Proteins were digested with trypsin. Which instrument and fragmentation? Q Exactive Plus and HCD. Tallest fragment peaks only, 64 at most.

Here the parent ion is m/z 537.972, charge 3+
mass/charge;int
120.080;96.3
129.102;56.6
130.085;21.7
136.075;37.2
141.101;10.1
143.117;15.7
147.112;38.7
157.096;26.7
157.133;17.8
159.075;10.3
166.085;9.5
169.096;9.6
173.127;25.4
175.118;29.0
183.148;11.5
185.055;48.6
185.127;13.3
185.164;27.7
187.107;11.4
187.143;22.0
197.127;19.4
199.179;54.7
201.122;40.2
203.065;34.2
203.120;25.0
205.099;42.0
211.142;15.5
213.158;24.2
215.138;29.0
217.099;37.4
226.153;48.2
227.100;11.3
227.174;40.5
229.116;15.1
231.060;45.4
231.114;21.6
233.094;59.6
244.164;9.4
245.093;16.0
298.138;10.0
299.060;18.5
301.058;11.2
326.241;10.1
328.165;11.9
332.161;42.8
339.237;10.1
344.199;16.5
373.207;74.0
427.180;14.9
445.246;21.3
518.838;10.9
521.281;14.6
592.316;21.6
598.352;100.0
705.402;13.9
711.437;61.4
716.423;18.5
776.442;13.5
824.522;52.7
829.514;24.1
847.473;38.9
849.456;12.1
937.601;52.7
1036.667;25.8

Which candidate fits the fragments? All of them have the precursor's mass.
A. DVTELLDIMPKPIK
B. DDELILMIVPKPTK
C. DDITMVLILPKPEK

Final answer: C, DDITMVLILPKPEK.

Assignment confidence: near certain
Peaks accounted for:
y1 147.112
y3 373.207
y3^2 187.107
y5 598.352
y6 711.437
y7 824.522
y8 937.601
y9 1036.667
y9^2 518.838
b2 231.060
y1-H2O 129.102
y1-NH3 130.085
b4-H2O 427.180
a2 203.065
internal VLI 326.241
internal TMV 332.161
internal LPK 339.237
internal MVL 344.199
internal ITMV 445.246